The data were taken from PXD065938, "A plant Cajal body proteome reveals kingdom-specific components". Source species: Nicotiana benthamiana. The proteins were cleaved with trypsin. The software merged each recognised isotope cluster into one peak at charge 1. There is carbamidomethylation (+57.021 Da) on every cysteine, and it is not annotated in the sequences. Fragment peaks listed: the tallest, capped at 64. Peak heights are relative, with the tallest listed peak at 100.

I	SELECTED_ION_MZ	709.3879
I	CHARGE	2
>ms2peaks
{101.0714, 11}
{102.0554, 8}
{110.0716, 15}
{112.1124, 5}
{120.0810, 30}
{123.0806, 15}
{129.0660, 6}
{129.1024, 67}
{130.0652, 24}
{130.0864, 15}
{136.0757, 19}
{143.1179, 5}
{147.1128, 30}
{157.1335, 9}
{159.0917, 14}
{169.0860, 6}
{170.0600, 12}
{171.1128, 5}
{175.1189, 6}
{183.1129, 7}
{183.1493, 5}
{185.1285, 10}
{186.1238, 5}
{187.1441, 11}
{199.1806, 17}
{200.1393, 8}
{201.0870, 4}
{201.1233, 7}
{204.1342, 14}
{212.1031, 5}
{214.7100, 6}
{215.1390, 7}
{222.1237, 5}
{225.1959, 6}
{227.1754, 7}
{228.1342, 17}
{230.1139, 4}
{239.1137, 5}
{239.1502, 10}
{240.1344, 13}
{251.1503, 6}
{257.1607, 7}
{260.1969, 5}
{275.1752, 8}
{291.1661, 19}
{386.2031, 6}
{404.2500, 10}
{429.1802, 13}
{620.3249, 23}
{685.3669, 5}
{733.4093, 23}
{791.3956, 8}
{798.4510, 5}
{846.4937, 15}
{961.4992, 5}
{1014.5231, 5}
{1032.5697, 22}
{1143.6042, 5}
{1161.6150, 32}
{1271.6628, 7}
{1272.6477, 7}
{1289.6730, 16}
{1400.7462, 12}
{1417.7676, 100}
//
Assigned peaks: y1 +K 147.1128, y2 +G 204.1342, y3 +S 291.1661, y4 +L 404.2500, y6 +SE 620.3249, y7 +L 733.4093, y8 +L 846.4937, y9 +W 1032.5697, y10 +E 1161.6150, y11 +Q 1289.6730, b2 +KQ 257.1607, b3 +E 386.2031, b5 +WL 685.3669, b6 +L 798.4510, b8 +SE 1014.5231, b11 +LSG 1271.6628, y1-18 129.1024, y1-17 130.0864, y2-18 186.1238, y10-18 1143.6042, y11-17 1272.6477, b2-18 239.1502, b2-17 240.1344, precursor 1417.7676, imm(Q) 101.0714, imm(E) 102.0554, imm(W) 159.0917
Ranked matches:
- KQEWLLSELSGK (confidence 0.99)
Monoisotopic mass: 1416.7613 Da
Bond coverage: 10 of 11
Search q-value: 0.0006
Stretches of unproven order: S7-E8